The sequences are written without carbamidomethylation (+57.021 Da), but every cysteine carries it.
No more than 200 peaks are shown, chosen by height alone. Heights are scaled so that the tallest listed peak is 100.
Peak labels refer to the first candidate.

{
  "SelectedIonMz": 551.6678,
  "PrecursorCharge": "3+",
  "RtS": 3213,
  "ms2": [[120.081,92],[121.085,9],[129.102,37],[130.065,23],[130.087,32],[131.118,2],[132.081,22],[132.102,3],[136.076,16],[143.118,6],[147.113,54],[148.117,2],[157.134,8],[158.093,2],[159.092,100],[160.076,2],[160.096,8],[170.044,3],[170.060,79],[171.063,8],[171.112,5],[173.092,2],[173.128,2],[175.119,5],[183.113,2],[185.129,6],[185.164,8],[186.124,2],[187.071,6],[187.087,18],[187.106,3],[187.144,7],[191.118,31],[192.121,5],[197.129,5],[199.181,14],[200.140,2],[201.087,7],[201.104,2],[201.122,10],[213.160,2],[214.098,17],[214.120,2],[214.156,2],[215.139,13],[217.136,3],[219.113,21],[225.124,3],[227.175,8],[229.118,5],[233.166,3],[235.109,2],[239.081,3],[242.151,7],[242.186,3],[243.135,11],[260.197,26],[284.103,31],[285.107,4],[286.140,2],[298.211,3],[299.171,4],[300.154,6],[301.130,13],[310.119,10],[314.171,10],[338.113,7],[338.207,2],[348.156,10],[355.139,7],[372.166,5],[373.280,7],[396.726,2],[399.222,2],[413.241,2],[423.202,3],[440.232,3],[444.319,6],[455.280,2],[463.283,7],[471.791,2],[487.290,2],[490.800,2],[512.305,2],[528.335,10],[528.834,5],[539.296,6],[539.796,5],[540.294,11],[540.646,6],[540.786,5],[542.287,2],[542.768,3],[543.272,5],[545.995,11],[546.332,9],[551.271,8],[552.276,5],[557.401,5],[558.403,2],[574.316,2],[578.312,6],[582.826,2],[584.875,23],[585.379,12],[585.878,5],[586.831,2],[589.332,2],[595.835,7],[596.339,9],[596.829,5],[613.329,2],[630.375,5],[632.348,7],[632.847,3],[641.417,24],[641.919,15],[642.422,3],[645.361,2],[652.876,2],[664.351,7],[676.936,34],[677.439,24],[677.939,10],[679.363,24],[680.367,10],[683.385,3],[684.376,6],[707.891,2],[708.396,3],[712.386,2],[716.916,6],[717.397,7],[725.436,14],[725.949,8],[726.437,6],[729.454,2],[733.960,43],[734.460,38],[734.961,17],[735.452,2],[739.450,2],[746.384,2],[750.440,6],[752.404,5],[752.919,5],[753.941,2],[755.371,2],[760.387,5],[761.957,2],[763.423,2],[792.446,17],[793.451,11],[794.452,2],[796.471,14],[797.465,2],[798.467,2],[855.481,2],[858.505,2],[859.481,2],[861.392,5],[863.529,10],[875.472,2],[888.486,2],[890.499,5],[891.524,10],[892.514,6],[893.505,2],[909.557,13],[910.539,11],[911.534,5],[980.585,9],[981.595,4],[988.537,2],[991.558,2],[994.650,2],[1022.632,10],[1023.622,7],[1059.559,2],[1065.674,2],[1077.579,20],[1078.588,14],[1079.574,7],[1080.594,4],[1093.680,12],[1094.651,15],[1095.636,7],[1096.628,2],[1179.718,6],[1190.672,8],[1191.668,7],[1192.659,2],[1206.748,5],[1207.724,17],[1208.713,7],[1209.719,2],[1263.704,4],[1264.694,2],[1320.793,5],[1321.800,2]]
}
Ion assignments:
  147.11 y1+ +K
  260.20 y2+ +I
  373.28 y3+ +L
  187.14 y3++
  444.32 y4+ +A
  557.40 y5+ +I
  471.79 y8++ +RND
  528.34 y9++ +L
  584.88 y10++ +L
  641.42 y11++ +L
  676.94 y12++ +A
  733.96 y13++ +N
  301.13 b2+ +WN
  372.17 b3+ +A
  753.94 b13++
  129.10 y1-H2O+
  130.09 y1-NH3+
  242.19 y2-H2O+
  284.10 b2-NH3+
  355.14 b3-NH3+
  1079.57 b9-NH3+
  596.34 b10-H2O++
  596.83 b10-NH3++
  632.35 b11-NH3++
  546.00 prec-NH3+++
  298.21 int ALL
  299.17 int NAL
  300.15 int DIA
  413.24 int DIAL
  159.09 imm(W)
  148.12 y1+ M+1
  160.10 imm(W) M+1
  285.11 b2-NH3+ M+1
  528.83 y9++ M+1
  546.33 prec-NH3+++ M+1
  558.40 y5+ M+1
  585.38 y10++ M+1
  585.88 y10++ M+2
  632.85 b11-NH3++ M+1
  641.92 y11++ M+1
  642.42 y11++ M+2
  677.44 y12++ M+1
  677.94 y12++ M+2
  734.46 y13++ M+1
  734.96 y13++ M+2
Rank 1: WNALLLRNDIALIK
Chance of being right: 99%
Close rivals: none in contention
Modifications: none
Molecular formula: C77H129N21O19
Calculated monoisotopic mass: 1651.9774 Da
Error: +2.5 ppm
Backbone bonds with an ion: 11 of 13
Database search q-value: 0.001
Protein: Chymotrypsin-C (CTRC, Q99895)
Protein positions: 113-126
Protein's organism: Homo sapiens
Order not shown by the fragments: R7-D9

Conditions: The digesting enzyme was trypsin.